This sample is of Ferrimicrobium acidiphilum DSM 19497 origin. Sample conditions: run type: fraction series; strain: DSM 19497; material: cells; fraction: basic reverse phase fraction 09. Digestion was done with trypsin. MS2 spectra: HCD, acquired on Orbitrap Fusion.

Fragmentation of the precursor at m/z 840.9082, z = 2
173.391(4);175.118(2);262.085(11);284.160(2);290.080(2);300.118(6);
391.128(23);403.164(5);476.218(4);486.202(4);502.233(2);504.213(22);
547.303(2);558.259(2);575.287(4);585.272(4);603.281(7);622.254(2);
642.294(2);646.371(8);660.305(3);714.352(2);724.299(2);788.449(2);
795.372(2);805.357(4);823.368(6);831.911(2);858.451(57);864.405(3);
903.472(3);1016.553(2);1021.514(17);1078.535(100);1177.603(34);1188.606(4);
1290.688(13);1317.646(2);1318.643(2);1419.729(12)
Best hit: TC[+57.0215]ELVGYPDVQMLR
Confidence: high
Modifications: carbamidomethylation on C2 | Theoretical neutral mass: 1679.8011 Da | Mass error: +0.4 ppm | Intensity explained: 90% | Organism: Ferrimicrobium acidiphilum | Observed mass: 1679.802 Da
Marked peaks:
y1 175.118
b2 262.085
C[+57.0215]E internal 290.080
b3 391.128
C[+57.0215]EL internal 403.164
a4 476.218
b4-H2O 486.202
C[+57.0215]ELV internal 502.233
b4 504.213
y4 547.303
a5 575.287
b5-H2O 585.272
b5 603.281
b6-H2O 642.294
y5 646.371
b6 660.305
a7 795.372
b7-H2O 805.357
b7 823.368
p-H2O^2+ 831.911
y7 858.451
y8 1021.514
y9 1078.535
y10 1177.603
y11 1290.688
y12 1419.729